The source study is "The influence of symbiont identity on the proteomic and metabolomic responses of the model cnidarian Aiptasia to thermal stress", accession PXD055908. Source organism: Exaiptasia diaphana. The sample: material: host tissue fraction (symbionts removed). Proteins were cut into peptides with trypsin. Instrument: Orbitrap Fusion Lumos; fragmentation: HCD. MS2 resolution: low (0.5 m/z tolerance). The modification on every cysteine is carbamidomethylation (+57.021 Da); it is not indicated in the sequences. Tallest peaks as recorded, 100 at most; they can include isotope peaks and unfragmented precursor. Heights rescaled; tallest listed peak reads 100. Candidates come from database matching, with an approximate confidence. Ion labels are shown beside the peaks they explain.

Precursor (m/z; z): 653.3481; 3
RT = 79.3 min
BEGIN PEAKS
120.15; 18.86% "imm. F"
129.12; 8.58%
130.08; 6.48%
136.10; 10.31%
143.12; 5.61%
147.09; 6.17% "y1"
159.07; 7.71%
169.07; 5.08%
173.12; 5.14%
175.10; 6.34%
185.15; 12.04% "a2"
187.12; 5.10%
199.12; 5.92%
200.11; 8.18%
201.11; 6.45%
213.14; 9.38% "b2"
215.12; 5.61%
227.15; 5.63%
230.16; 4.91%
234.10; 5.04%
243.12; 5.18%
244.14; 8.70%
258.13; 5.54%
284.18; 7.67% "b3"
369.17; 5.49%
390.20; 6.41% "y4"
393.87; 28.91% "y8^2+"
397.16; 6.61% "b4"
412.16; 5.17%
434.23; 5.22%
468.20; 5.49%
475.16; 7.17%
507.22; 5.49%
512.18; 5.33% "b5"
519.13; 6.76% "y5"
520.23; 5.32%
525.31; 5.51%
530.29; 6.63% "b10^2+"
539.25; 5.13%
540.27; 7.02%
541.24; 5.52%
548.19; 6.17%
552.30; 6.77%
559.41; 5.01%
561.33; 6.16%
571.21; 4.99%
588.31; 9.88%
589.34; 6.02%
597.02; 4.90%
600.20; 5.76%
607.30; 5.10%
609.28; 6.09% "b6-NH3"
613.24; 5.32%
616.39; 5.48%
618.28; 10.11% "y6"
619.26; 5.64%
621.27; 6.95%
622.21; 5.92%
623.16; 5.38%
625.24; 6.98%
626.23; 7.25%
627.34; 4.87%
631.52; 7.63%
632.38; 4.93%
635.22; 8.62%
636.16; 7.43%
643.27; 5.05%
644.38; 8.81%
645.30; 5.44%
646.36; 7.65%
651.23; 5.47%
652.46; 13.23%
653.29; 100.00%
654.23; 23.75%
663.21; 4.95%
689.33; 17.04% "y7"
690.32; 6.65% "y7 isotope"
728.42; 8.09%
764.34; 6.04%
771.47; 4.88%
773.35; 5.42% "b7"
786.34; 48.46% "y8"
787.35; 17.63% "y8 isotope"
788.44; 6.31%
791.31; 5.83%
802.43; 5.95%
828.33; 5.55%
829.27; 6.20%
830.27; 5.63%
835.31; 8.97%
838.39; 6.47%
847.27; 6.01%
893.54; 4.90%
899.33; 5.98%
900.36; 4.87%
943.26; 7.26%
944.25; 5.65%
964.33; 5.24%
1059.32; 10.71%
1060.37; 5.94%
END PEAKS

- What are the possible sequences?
  LVAIDNFGNDLPAVEAATK
Assignment confidence: very strong

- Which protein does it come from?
  Spectrin beta chain (A0A913X4F3), residues 481 to 499; it is shared, with other genes numbering 1.

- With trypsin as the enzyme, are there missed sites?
  No.

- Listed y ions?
  y1, y4, y5, y6, y7 and y8.

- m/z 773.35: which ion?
  The annotation at m/z 773.35 is b7, which stands for the first 7 residues (LVAIDNF), charge 1+.